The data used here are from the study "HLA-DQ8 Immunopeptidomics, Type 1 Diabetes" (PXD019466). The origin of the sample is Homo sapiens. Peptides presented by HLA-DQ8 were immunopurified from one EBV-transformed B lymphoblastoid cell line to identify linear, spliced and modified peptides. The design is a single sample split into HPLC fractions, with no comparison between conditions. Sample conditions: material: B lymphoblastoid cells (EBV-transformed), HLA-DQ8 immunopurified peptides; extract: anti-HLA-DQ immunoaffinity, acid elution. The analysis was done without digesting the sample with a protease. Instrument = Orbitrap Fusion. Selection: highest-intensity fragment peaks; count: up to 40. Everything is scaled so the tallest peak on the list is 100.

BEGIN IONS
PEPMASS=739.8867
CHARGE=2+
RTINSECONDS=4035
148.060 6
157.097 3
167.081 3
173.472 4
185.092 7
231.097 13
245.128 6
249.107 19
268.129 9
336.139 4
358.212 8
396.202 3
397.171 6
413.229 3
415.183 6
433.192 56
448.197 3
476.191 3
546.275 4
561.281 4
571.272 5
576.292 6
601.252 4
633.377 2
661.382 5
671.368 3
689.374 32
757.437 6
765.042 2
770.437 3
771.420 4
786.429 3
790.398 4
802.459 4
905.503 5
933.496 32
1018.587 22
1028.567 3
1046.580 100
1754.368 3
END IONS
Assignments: 148.060 -> y1 +E | 249.107 -> y2 +T | 336.139 -> y3 +S | 433.192 -> y4 +P | 546.275 -> y5 +L | 790.398 -> y7 +PF | 413.229 -> b3 +KFH | 576.292 -> b4 +Y | 689.374 -> b5 +L | 786.429 -> b6 +P | 933.496 -> b7 +F | 1046.580 -> b8 +L | 231.097 -> y2-H2O | 415.183 -> y4-H2O | 396.202 -> b3-NH3 | 671.368 -> b5-H2O | 1028.567 -> b8-H2O | 661.382 -> a5 | 905.503 -> a7 | 1018.587 -> a8 | 157.097 -> internal PS-CO | 167.081 -> internal PS-H2O | 185.092 -> internal PS | 245.128 -> internal PF | 358.212 -> internal LPF | 448.197 -> internal FHY | 561.281 -> internal FHYL
Peptide call: KFHYLPFLPSTE
Estimated probability: 99%
PTMs: none | Elemental formula: C73H103N15O18 | Protein match: HLA class II histocompatibility antigen, DR alpha chain (HLA-DRA, P01903) | Position in protein: 172-183 | Protein's organism: Homo sapiens | Measured neutral mass: 1477.759 Da